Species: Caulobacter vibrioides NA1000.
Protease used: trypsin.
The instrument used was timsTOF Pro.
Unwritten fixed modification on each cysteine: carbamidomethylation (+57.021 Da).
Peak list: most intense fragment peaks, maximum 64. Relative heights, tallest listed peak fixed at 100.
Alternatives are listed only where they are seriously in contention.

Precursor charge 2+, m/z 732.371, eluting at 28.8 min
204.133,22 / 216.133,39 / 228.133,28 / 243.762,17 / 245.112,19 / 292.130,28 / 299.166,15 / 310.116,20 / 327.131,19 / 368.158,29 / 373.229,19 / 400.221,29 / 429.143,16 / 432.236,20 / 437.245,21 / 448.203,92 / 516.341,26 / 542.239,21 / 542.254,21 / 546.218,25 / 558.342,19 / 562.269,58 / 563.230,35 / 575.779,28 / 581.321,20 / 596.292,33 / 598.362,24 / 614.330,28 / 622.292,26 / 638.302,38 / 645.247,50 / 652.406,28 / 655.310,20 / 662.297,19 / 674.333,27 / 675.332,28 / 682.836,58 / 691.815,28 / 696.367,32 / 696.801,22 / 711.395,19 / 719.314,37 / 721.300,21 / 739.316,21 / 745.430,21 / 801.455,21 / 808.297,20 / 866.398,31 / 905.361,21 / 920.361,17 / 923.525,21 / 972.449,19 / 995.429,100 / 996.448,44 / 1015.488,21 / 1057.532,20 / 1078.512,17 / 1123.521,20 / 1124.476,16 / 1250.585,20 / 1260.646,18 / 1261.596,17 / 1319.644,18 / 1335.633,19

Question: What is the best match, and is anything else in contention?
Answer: VQLKEFGVDEN[+0.9840]GK, highly likely, 95%

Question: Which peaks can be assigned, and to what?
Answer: 204.13 [y2]; 448.20 [y4]; 563.23 [y5]; 662.30 [y6]; 719.31 [y7]; 866.40 [y8]; 995.43 [y9]; 1123.52 [y10]; 562.27 [y10++]; 682.84 [y12++]; 228.13 [b2]; 598.36 [b5]; 745.43 [b6]; 674.33 [y12-NH3++]; 581.32 [b5-NH3]; 622.29 [b11-NH3++]

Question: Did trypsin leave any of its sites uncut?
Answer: 1 (after K4).

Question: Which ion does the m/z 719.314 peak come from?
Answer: The peak at m/z 719.314 is y7: the last 7 residues (GVDENGK), charge 1+.

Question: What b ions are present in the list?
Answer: b2, b5 and b6.

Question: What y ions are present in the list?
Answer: y2, y4, y5, y6, y7, y8, y9, y10 and y12.